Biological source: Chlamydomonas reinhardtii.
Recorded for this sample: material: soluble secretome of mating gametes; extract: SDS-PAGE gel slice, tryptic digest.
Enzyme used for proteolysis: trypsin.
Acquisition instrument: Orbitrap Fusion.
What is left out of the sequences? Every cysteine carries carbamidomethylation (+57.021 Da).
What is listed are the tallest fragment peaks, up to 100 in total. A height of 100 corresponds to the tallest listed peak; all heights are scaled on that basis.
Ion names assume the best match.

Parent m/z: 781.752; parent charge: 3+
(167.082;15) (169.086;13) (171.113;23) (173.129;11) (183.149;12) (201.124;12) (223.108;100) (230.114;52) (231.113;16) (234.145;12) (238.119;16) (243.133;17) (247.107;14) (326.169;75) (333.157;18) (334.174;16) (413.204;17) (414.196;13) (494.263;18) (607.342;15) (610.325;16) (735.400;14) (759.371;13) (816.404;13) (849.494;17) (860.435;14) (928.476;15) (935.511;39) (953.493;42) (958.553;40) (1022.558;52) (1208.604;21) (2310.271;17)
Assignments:
  234.145 y2 +SK
  494.263 y4 +M[Oxidation]L
  607.342 y5 +I
  735.400 y6 +Q
  935.511 y8 +SI
  1022.558 y9 +S
  201.124 b2 +LS
  953.493 b10
  1208.604 b13 +PSA
  958.553 y9-CH4SO
  610.325 b7-H2O
  173.129 a2
  326.169 internal PLD
  413.204 internal LDPS
Proposed peptide: LSGPTATPLDPSAISSIQIM[Oxidation]LSK
ID confidence: 90%
Intensity explained: 48% | Bonds covered: 9 of 22 | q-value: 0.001 | Source protein: NADH:ubiquinone oxidoreductase intermediate-associated protein 30 domain-containing protein (CHLRE_05g244800v5, A0A2K3DSB1) | Protein positions: 405-427